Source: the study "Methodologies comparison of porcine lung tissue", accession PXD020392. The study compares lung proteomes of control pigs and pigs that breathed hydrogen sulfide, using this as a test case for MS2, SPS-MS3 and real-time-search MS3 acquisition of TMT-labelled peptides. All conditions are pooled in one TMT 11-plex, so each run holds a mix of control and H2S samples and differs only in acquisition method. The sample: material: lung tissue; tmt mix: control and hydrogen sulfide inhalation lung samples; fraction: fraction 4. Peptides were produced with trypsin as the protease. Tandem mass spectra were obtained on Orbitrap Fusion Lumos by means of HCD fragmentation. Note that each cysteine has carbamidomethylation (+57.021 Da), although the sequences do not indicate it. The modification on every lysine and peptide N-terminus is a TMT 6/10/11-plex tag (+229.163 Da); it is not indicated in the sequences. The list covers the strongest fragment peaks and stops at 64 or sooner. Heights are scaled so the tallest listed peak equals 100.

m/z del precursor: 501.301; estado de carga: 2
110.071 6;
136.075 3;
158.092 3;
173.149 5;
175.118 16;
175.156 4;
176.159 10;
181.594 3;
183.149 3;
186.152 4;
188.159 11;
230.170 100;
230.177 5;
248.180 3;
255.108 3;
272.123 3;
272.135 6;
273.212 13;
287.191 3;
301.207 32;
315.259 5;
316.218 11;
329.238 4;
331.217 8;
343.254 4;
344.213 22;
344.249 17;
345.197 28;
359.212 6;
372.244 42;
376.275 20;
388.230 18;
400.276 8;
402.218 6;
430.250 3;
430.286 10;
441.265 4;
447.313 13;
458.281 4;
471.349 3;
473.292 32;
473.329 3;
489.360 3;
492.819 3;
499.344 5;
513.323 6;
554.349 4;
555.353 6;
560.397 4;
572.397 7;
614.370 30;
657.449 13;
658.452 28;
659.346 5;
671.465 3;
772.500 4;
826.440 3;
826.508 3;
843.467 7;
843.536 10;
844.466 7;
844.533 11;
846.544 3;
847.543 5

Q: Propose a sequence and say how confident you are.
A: LGVDVNR
Estimated confidence: 90%

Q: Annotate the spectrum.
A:
230.17	cleaved tag
614.37	b4
388.23	y3
175.12	y1
400.28	b2
272.14	y2-NH3
499.34	b3
659.35	y6
315.26	a1
343.25	b1
158.09	y1-NH3
471.35	a3

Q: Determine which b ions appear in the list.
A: b1, b2, b3 and b4.